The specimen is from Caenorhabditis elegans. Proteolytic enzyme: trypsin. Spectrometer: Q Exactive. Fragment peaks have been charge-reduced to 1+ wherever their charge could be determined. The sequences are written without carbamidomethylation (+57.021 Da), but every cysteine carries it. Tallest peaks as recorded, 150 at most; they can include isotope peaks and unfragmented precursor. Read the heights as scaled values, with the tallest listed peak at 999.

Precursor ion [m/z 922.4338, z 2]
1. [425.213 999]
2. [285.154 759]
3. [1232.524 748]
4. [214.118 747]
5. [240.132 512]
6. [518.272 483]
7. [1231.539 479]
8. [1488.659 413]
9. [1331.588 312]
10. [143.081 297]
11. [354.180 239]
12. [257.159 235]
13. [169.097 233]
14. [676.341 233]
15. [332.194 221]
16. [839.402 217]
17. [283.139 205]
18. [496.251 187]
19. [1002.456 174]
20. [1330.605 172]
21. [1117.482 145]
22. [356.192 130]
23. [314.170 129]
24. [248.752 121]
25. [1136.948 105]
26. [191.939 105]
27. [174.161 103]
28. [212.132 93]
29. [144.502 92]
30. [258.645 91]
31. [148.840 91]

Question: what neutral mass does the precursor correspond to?
Using (m/z − 1.00728) × 2, the mass is 1842.853 Da.

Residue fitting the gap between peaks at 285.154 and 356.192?
The two peaks differ by 71.038; this matches alanine (A), residue mass 71.037.

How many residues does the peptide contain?
Residue count: 18.

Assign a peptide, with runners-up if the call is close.
AAAAASAVNDYYGTWGQK (very strong, 99%)

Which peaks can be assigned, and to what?
425.213 → b(6)-18
285.154 → b(4)
214.118 → b(3)
518.272 → y(4)
1231.539 → y(10)
1488.659 → y(13)
143.081 → b(2)
257.159 → y(2)-18
676.341 → y(6)
332.194 → y(3)
839.402 → y(7)
496.251 → b(7)-18
1002.456 → y(8)
1330.605 → y(11)
1117.482 → y(9)
356.192 → b(5)

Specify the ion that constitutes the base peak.
m/z 425.213 is labelled b(6)-18, which refers to the first 6 residues (AAAAAS), charge 1+ after loss of water.